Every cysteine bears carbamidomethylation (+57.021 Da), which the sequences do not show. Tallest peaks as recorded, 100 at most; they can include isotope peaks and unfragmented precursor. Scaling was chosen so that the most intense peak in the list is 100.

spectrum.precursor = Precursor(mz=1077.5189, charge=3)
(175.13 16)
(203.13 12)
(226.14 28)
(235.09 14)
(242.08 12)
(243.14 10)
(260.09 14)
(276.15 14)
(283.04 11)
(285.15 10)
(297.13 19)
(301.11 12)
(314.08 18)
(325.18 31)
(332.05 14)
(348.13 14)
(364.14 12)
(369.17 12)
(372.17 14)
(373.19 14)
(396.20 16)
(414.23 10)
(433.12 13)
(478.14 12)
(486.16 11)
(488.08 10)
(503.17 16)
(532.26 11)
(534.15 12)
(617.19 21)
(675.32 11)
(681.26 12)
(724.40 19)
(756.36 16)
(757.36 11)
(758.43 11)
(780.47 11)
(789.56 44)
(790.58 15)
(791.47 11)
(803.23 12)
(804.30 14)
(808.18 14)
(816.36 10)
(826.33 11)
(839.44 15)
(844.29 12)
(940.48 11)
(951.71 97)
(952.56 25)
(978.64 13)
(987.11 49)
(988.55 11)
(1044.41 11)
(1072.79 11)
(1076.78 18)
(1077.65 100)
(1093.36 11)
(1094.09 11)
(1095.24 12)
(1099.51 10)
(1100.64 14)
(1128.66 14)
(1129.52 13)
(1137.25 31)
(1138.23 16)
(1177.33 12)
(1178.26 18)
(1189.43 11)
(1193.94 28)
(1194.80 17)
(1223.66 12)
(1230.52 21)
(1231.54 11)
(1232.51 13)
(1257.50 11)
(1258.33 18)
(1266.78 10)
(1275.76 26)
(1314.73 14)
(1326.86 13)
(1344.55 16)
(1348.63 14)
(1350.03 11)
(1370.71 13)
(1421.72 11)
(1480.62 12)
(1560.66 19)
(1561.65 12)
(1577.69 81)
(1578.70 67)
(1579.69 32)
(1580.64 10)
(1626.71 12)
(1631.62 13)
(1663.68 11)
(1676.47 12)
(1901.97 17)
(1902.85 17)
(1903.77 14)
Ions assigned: 203.13 = b2 | 276.15 = y2 | 372.17 = y3-NH3 | 433.12 = b4 | 486.16 = y4-NH3 | 503.17 = y4 | 534.15 = b5 | 617.19 = y5 | 681.26 = b6 | 789.56 = y13++ | 803.23 = y6 | 826.33 = b7-H2O | 844.29 = b7 | 951.71 = y16++ | 987.11 = y17++ | 988.55 = y8 | 1044.41 = b9 | 1093.36 = y19++ | 1099.51 = y9-NH3 | 1137.25 = y20++ | 1193.94 = y21++ | 1230.52 = y10 | 1231.54 = y10 M+1 | 1257.50 = b11 | 1348.63 = y23++ | 1480.62 = y12 | 1560.66 = y13-NH3 | 1561.65 = y13-NH3 M+1 | 1577.69 = y13 | 1578.70 = y13 M+1 | 1901.97 = y16 | 1902.85 = y16 M+1
Possible identities:
#1 AMDDTFYLSNVAPQVPHLNQNAWNNLEK as its M+1 isotope (45%)
#2 AMDDTFYLSNVAPQVPHLNQ(deam)NAWNNLEK (20%)
#3 AMDDTFYLSNVAPQVPHLN(deam)QNAWNNLEK (20%)
Protein: Endonuclease G, mitochondrial (ENDOG, Q14249)
Protein positions: 154-181
Organism: Homo sapiens
Precursor neutral mass: 3229.535 Da (M+1 peak)

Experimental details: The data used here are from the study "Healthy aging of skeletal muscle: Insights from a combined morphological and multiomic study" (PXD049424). Species: Homo sapiens. Proteins were proteolysed with trypsin. For these measurements the instrument was Orbitrap Fusion Lumos and fragmentation was done by HCD. MS2 resolution: low (0.5 m/z tolerance).